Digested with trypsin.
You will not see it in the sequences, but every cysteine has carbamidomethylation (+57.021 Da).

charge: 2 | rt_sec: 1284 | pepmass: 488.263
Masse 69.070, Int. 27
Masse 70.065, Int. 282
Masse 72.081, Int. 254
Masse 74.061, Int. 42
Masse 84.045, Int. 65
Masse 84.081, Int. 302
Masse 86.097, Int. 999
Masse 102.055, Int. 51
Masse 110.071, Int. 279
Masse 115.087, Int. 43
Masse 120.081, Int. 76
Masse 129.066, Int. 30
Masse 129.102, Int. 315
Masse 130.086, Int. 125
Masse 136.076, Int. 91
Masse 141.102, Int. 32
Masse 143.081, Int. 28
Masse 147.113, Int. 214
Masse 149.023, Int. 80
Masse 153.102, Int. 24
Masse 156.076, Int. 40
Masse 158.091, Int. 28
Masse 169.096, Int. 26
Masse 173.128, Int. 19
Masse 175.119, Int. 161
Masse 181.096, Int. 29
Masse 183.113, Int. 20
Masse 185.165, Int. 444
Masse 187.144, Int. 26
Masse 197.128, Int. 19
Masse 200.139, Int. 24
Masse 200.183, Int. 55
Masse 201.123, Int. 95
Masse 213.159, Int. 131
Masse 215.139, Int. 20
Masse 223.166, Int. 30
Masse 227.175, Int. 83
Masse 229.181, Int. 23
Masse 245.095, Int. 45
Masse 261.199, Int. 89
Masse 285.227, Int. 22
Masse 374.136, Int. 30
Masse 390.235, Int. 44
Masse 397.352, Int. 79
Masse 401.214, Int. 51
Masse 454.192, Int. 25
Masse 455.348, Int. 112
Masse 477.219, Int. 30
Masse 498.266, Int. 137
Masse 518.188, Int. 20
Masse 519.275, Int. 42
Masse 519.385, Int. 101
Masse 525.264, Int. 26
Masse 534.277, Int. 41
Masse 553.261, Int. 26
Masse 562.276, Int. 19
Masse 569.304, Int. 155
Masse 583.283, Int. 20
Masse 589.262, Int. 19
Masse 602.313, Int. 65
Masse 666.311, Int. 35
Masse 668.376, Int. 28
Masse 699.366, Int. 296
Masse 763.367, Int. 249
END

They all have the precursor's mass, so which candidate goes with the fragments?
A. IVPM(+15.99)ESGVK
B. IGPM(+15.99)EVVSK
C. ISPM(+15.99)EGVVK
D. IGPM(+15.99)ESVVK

Choice A (IVPM(+15.99)ESGVK). Matched b and y ions stand at 6 for A, 1 for B, 2 for C and 1 for D.

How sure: 99%
Peak identities: 70.07 = immonium P, 72.08 = immonium V, 84.05 = immonium E-H2O, 84.08 = immonium K-NH3, 86.10 = immonium L/I, 102.06 = immonium E, 129.10 = y1-H2O, 130.09 = y1-NH3, 147.11 = y1, 185.17 = a2, 197.13 = internal VP, 213.16 = b2, 245.10 = internal PM(+15.99), 374.14 = internal PM(+15.99)E, 390.24 = y4, 518.19 = internal PM(+15.99)ESG, 519.28 = y5, 602.31 = y6-CH4SO, 666.31 = y6, 699.37 = y7-CH4SO, 763.37 = y7